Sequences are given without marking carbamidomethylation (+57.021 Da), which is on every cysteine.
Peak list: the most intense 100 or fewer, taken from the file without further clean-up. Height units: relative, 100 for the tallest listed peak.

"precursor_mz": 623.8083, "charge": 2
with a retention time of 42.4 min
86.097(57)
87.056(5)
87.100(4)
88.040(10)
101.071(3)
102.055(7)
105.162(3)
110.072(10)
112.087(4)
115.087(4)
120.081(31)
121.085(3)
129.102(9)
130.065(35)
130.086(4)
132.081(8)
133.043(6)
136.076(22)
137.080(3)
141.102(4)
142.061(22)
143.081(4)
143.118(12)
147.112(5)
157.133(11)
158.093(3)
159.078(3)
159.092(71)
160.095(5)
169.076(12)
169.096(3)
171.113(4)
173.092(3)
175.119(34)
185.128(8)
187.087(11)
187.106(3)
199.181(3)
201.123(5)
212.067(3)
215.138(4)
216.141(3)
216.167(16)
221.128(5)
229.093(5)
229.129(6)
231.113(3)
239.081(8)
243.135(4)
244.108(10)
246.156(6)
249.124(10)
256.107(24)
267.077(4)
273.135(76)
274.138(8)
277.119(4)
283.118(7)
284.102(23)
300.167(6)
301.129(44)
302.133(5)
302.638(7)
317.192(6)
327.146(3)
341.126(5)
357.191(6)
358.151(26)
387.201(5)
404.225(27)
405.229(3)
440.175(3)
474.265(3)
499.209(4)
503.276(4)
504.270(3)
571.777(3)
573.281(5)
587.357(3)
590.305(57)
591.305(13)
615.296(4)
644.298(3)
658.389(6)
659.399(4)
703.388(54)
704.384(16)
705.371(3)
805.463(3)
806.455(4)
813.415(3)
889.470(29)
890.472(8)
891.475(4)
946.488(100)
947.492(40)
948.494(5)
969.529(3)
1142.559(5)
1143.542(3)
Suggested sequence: NWGWLWSAAR, probability 0.99
Mods: none
Precursor mass error: -1.8 ppm
Bond coverage: 8 of 9
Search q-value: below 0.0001
Labelled peaks:
m/z 946.488: y8
m/z 273.135: a2
m/z 159.092: imm. W
m/z 86.097: imm. L/I
m/z 590.305: y5
m/z 703.388: y6
m/z 301.129: b2
m/z 947.492: y8+i
m/z 175.119: y1
m/z 889.470: y7
m/z 404.225: y4
m/z 358.151: b3
m/z 284.102: b2-17
m/z 591.305: y5+i
m/z 244.108: internal-WG
m/z 890.472: y7+i
m/z 274.138: a2+i
m/z 283.118: b2-18
m/z 229.129: y2-17
m/z 317.192: y3
m/z 300.167: y3-17
m/z 357.191: internal-GWL
m/z 246.156: y2
m/z 341.126: b3-17
m/z 573.281: y5-17
m/z 302.133: b2+i
m/z 387.201: y4-17
m/z 948.494: y8+2i
m/z 160.095: imm. W+i
m/z 87.056: a1
m/z 115.087: internal-AA-28
m/z 615.296: precursor-17^2
m/z 112.087: imm. R-17
m/z 891.475: y7+2i
m/z 143.081: internal-AA
m/z 87.100: imm. L/I+i
m/z 405.229: y4+i
m/z 158.093: y1-17
m/z 159.078: internal-SA

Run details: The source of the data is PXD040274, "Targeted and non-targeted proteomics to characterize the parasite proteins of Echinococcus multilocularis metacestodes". The sample derives from Echinococcus multilocularis. Sample details: material: metacestode vesicle tissue; method: nanoLC C18, Q Exactive, data-dependent label-free. Proteins were cut into peptides with trypsin. The fragments were produced by HCD.